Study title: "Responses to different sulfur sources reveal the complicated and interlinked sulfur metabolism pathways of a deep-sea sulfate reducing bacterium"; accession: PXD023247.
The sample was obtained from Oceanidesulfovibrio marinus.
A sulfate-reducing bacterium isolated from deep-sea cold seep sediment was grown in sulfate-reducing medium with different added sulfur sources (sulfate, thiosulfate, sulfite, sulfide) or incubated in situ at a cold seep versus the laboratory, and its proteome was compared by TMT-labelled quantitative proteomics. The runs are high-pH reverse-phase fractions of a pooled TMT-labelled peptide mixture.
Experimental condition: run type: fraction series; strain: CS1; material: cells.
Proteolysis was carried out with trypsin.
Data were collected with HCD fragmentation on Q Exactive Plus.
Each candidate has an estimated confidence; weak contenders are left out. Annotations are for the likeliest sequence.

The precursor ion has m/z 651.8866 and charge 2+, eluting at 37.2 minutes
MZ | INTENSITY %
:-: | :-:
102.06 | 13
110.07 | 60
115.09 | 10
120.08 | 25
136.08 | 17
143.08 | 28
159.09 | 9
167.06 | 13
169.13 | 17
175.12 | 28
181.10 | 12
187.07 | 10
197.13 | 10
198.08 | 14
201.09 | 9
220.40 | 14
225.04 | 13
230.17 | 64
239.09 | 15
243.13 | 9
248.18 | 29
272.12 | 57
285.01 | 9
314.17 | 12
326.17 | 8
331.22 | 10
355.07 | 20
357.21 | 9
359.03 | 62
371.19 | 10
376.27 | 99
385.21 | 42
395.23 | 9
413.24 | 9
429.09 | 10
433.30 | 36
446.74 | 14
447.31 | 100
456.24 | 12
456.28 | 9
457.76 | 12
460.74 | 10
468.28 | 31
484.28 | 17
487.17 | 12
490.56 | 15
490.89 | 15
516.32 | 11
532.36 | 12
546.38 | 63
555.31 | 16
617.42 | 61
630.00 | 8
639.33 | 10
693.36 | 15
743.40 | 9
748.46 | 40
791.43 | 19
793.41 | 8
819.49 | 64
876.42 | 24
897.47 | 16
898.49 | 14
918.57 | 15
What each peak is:
imm E: 102.06
a2: 115.09
b2: 143.08
internal-AE: 201.09
intact tag: 230.17
internal-EL: 243.13
b3: 272.12
internal-AEL: 314.17
a4: 357.21
y1: 376.27
b4: 385.21
internal-AELV: 413.24
y2: 447.31
a5: 456.28
b5: 484.28
y8^2: 516.32
y3: 546.38
b6: 555.31
y4: 617.42
y5: 748.46
y6: 819.49
y7: 918.57
Ranking: {"AAELVAMAVAK(+229.16)": 0.99}
Modifications: a TMT 6/10/11-plex tag on K11
Chemical formula: C55[13C]4H104N13[15N]O16S
Theoretical neutral mass: 1301.7580 Da
Error: +0.5 ppm
Protein: Disulfide reductase (DQK91_21720, A0A6P1ZBR9)
Residues: 114-124
Precursor neutral mass: 1301.759 Da
Order not shown by the fragments: none